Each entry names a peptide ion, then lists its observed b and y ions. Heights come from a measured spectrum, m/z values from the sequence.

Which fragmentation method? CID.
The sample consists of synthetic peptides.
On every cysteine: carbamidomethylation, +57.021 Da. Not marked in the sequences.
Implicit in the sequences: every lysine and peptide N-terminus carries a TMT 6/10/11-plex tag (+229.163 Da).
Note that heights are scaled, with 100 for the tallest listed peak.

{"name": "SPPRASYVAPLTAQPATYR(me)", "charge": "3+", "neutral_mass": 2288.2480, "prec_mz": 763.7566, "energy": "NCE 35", "mz_array": [317.202,334.208,352.198,369.727,413.243,453.246,494.774,511.308,524.283,544.309,566.311,579.827,601.830,621.336,628.353,651.364,667.409,684.896,732.896,735.419,749.394,770.938,776.412,811.930,820.431,825.478,834.967,883.494,889.981,919.012,921.479,938.507,969.536,987.034,988.541,1034.563,1051.068,1087.610,1131.616,1158.647,1202.653,1301.721,1368.784,1540.869,1551.817,1622.854,1668.927], "intensity_array": [9.0,4.0,3.0,1.0,1.0,2.0,6.0,4.0,3.0,28.0,17.0,47.0,3.0,71.0,18.0,1.0,3.0,41.0,5.0,34.0,42.0,18.0,1.0,1.0,35.0,6.0,100.0,1.0,2.0,9.0,38.0,3.0,9.0,55.0,15.0,12.0,7.0,13.0,44.0,37.0,11.0,3.0,4.0,3.0,1.0,2.0,2.0], "annotation": ["b1+","b4++","y2+","b5++","b6++","y3+","b7++","b3+","y4+","b8++","y10++","b9++","y11++","y5+","b10++","y12++","b4+","b11++","y13++","b12++","y6+","b13++","y14++","y15++","y7+","b6+","b14++","b15++","y16++","b16++","y8+","y17++","b17++","y18++","b7+","y9+","b18++","b8+","y10+","b9+","y11+","y12+","b11+","b13+","y14+","y15+","b14+"]}

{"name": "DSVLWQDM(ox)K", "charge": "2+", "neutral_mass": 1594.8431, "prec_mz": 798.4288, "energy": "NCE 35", "mz_array": [345.197,376.276,432.229,523.311,531.298,638.338,644.382,766.397,830.461,952.476,958.520,1065.560,1073.547,1251.661], "intensity_array": [3.0,1.0,2.0,5.0,5.0,1.0,7.0,100.0,3.0,4.0,3.0,3.0,18.0,2.0], "annotation": ["b1+","y1+","b2+","y2+","b3+","y3+","b4+","y4+","b5+","y5+","b6+","y6+","b7+","y8+"]}

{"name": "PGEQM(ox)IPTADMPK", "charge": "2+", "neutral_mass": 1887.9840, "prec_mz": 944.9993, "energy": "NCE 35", "mz_array": [376.276,473.328,513.287,604.369,641.346,719.396,788.381,790.433,891.481,901.465,988.534,1099.566,1101.618,1170.603,1248.653,1285.630,1376.712,1416.670], "intensity_array": [51.7,65.5,17.2,100.0,24.1,10.3,17.2,10.3,34.5,44.8,62.1,3.4,10.3,3.4,3.4,68.9,3.4,20.7], "annotation": ["y1+","y2+","b3+","y3+","b4+","y4+","b5+","y5+","y6+","b6+","y7+","b8+","y8+","b9+","y9+","b10+","y10+","b11+"]}

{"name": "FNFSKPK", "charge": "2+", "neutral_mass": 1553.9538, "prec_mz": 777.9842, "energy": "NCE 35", "mz_array": [376.276,377.239,459.313,473.328,491.282,532.847,541.824,589.869,590.350,638.350,725.382,830.586,917.618,1064.687,1082.640,1178.730,1179.693], "intensity_array": [31.0,29.0,3.0,100.0,29.0,12.0,37.0,22.0,18.0,26.0,32.0,15.0,35.0,42.0,73.0,40.0,18.0], "annotation": ["y1+","b1+","y4++","y2+","b2+","y5++","b5++","y6++","b6++","b3+","b4+","y3+","y4+","y5+","b5+","y6+","b6+"]}